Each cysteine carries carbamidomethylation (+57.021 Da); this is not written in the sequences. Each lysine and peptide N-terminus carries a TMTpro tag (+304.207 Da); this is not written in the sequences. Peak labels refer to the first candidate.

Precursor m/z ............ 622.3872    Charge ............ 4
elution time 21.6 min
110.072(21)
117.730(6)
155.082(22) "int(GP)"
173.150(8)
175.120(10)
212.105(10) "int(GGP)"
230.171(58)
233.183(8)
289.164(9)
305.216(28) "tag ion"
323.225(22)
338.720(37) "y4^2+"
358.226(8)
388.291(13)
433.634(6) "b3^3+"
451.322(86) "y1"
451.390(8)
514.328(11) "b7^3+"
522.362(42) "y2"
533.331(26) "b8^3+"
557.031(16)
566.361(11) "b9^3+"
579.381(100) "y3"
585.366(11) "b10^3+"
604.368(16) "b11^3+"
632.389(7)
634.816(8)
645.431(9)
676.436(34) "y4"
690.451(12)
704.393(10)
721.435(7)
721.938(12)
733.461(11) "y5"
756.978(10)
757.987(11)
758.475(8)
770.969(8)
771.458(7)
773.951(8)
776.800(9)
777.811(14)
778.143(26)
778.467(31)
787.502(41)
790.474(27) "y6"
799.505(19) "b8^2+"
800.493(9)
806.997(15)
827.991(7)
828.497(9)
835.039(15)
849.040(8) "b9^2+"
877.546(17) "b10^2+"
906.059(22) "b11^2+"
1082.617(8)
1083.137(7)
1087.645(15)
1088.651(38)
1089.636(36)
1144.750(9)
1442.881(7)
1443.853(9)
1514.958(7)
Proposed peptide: KKEAGGGGVGGPGAK
Est. probability: 99%
Monoisotopic mass: 2485.5123 Da
Precursor mass error: +3.0 ppm
Bonds covered: 9 of 14
From protein: SERPINE1 mRNA-binding protein 1 (Serbp1, Q9CY58)
Protein's organism: Mus musculus

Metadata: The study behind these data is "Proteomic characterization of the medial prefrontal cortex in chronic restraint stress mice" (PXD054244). Organism of origin: Mus musculus. Sample details: material: medial prefrontal cortex. Proteolytic enzyme: trypsin. Spectra were acquired on Orbitrap Fusion Lumos.